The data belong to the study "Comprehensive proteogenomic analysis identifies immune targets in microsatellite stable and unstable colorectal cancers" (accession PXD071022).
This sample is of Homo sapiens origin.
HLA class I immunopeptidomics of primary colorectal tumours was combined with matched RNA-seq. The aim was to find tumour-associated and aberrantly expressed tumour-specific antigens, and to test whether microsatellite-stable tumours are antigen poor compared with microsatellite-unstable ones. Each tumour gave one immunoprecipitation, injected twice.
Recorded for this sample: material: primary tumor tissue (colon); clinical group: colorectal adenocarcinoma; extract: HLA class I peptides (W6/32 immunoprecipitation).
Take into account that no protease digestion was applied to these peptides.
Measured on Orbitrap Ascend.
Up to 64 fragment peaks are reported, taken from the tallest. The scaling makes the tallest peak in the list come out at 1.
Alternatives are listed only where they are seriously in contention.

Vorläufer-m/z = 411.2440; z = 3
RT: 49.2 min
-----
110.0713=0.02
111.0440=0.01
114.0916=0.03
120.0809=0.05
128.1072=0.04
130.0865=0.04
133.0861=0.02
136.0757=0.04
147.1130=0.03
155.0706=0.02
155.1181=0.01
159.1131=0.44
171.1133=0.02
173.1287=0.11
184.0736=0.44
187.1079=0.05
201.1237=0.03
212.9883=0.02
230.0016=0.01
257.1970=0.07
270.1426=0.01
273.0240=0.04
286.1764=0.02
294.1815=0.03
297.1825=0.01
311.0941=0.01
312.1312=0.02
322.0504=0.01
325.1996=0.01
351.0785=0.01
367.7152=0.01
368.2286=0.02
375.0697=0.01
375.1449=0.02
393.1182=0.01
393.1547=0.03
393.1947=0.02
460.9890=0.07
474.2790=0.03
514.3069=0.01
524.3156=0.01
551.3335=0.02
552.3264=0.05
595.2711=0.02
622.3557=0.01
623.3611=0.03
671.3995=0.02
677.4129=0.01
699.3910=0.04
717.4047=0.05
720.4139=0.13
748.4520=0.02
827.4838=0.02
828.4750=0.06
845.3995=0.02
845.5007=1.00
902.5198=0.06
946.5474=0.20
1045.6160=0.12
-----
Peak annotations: 147.1130 -> y1 +K; 294.1815 -> y2 +F; 677.4129 -> y5 +RVQ; 748.4520 -> y6 +A; 845.5007 -> y7 +P; 946.5474 -> y8 +T; 1045.6160 -> y9 +V; 187.1079 -> b2 +SV; 286.1764 -> b3 +V; 130.0865 -> y1-NH3; 828.4750 -> y7-NH3; 514.3069 -> y9-H2O++; 159.1131 -> a2; 173.1287 -> internal VT-CO; 201.1237 -> internal VT; 270.1426 -> internal TPA; 325.1996 -> internal PAR; 552.3264 -> internal PARVQ; 699.3910 -> internal PARVQF; 120.0809 -> immonium F
Rank 1: SVVTPARVQFK - 99%
Modifications: none
Formula: C56H94N16O15
Precursor error: +1.4 ppm
Share of listed intensity explained: 61%
Cleavages seen: 7 of 10
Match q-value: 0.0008
Protein match: Acyl-protein thioesterase 2 (LYPLA2, O95372)
Species: Homo sapiens
Measured neutral mass: 1230.710 Da
Stretches of unproven order: S1-V2, R7-Q9